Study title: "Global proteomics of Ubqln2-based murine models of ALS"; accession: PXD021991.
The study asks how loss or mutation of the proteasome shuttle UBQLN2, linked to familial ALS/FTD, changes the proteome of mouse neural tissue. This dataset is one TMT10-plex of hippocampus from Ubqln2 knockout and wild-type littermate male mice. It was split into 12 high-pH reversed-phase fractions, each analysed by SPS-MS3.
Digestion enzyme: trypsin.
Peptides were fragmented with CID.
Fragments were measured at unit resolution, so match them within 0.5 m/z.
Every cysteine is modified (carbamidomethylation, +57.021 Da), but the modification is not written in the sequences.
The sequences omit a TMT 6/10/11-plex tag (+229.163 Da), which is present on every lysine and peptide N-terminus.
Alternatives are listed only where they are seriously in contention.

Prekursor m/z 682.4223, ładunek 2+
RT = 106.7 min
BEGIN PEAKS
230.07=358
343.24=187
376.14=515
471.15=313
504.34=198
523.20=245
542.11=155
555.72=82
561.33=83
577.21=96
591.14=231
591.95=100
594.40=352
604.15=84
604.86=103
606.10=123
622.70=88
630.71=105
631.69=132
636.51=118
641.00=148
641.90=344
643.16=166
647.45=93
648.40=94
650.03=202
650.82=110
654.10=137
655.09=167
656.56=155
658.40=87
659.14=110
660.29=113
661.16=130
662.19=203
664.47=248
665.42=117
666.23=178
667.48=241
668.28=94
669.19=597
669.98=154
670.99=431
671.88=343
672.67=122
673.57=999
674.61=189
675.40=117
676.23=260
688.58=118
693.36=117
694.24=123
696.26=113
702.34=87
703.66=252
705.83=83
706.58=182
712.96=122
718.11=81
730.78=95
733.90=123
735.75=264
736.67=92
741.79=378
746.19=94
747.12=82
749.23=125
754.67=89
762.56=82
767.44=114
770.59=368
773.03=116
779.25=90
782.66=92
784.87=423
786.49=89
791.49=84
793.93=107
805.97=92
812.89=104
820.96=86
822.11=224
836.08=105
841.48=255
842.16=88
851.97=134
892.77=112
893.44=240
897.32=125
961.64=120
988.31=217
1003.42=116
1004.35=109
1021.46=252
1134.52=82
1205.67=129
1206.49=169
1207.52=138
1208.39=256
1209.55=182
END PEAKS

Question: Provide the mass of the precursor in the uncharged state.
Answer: In daltons, 1362.830, from (m/z − 1.00728) × 2.

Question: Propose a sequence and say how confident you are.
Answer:
1. LQAEVAFK, probability 0.99

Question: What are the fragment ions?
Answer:
376.14	y1
523.20	y2
594.40	y3
693.36	y4
893.44	y6
1021.46	y7
343.24	b1
471.15	b2
542.11	b3
841.48	b6
988.31	b7
673.57	prec-18^2